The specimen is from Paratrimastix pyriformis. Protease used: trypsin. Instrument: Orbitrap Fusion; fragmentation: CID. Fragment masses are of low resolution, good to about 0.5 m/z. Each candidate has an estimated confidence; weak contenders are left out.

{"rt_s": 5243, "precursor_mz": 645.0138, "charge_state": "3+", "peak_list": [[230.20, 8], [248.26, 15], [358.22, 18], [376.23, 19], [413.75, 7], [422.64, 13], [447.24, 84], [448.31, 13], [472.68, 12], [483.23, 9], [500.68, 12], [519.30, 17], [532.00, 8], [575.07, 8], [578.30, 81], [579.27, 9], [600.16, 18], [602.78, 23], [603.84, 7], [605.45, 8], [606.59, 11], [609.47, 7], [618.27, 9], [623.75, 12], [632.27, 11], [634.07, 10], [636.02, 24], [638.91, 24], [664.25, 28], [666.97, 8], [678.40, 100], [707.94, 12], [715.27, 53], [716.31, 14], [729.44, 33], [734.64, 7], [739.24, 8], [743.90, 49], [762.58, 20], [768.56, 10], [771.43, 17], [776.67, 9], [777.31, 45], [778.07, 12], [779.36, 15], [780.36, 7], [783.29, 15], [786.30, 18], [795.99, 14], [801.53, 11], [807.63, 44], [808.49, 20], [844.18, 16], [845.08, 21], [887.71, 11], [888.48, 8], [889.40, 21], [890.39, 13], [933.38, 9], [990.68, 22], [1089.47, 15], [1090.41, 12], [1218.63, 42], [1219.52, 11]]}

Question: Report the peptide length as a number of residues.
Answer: 14 residues.

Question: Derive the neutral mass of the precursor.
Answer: With 1.00728 as the proton mass, (m/z − 1.00728) × 3 = 1932.020 Da.

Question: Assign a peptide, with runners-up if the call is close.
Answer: (+229.16)-LGAEEGFGVEHMAK(+229.16) [very strong]

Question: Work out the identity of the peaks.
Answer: y1 +K(+229.16) 376.23, y2 +A 447.24, y3 +M 578.30, y4 +H 715.27, y5++ +E 422.64, y7++ +GV 500.68, y9++ +GF 602.78, y13++ 795.99, b4 600.16, b5 +E 729.44, b6 +G 786.30, b7 +F 933.38, b9 +GV 1089.47, b10 +E 1218.63, b11++ +H 678.40, b12++ +M 743.90, b13++ +A 779.36, y5-H2O++ 413.75, b12-H2O++ 734.64, y1-H2O or y4++ 358.22, y2 isotope 448.31, y3 isotope 579.27, y4 isotope 716.31, b9 isotope 1090.41, b10 isotope 1219.52